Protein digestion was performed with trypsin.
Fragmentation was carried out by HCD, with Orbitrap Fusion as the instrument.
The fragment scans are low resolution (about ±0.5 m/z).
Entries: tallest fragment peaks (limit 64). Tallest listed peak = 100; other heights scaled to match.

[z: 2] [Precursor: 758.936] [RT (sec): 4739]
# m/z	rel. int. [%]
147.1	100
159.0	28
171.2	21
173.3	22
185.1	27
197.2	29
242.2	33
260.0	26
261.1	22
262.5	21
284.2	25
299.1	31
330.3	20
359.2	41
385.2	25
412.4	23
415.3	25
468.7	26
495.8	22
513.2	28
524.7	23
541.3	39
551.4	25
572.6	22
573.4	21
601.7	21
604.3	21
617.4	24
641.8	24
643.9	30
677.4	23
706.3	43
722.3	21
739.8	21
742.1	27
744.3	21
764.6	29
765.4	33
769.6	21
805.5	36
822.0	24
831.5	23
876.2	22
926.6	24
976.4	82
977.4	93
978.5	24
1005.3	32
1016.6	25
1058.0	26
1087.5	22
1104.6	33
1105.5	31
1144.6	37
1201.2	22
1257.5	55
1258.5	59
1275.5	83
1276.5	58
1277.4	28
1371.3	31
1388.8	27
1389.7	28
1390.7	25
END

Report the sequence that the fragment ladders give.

The 2+ precursor at m/z 758.936 corresponds to a neutral mass of 1515.857 Da.

y fragments, read from the C-terminus, starting with one water and one proton (19.018):
y1 147.1: +128.1 = K/Q
y2 260.0: +112.9 = L/I
y? 764.6: +504.6 = a gap that this step does not resolve
y? 976.4: +211.8 = perhaps D + P, or L/I + V (order unknown)
y? 1105.5: +129.1 = E
y? 1275.5: +170.0 = perhaps A + V, or G + L/I (order unknown)
y? 1388.8: +113.3 = L/I
From the end of the y ladder to the whole peptide (MH+): 128.1 = K/Q

b series, read from the N-terminus, beginning at a proton (1.007):
b2 242.2: +241.2 = perhaps K/Q + L/I (order unknown)
b3 299.1: +56.9 = G
b4 412.4: +113.3 = L/I
b5 541.3: +128.9 = E
b? 1144.6: +603.3 = a gap that this step does not resolve
b? 1257.5: +112.9 = L/I
Spacing between the final b ion and MH+ minus water: 241.4 = perhaps K/Q + L/I (order unknown)

Between the cleavages of b 1144.6 and y 764.6, by the precursor mass: 391.3 = a gap that this step does not resolve

These steps get as far as (K/Q)LGLE[gap 211.8][gap 391.3]LL(K/Q), leaving the gaps open. L is written for L/I.

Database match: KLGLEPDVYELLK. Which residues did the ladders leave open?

- PD: calculated 212.080, observed 211.8
- VYE: calculated 391.174, observed 391.3
Peptide mass: 1515.855 Da (calculated).

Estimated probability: 99%
Interpreted peaks: 147.1 is y1, 242.2 is b2, 260.0 is y2, 299.1 is b3, 412.4 is b4, 513.2 is a5, 541.3 is b5, 764.6 is y6, 976.4 is y8, 1087.5 is y9-H2O, 1105.5 is y9, 1144.6 is b10, 1257.5 is b11, 1275.5 is y11, 1276.5 is y11 isotope, 1388.8 is y12, 1389.7 is y12 isotope